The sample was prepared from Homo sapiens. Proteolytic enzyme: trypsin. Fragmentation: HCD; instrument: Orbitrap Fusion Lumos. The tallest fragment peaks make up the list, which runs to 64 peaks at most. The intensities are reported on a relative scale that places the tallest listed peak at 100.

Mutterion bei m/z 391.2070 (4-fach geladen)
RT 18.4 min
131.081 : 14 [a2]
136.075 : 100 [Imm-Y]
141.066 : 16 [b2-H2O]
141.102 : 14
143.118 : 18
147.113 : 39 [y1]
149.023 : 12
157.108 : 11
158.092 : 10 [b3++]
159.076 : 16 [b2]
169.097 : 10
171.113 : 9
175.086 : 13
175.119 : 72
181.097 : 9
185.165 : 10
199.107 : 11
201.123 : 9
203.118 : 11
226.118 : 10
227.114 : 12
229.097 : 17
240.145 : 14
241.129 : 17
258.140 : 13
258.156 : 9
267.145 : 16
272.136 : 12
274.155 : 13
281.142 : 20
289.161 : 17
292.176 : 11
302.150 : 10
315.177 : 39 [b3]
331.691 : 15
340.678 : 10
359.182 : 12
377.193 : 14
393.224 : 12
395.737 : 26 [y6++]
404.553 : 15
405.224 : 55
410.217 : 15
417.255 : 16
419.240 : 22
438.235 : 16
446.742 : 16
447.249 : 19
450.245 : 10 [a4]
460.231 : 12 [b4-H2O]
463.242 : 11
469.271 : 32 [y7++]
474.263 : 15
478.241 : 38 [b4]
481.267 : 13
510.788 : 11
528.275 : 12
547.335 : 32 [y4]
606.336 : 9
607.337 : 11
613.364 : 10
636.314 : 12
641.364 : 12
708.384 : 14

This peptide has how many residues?
Peptide length = 12 residues.

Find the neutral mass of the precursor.
Using (m/z − 1.00728) × 4, the mass is 1560.799 Da.

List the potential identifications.
1. GTRYM[Oxidation]FSRPFRK 99%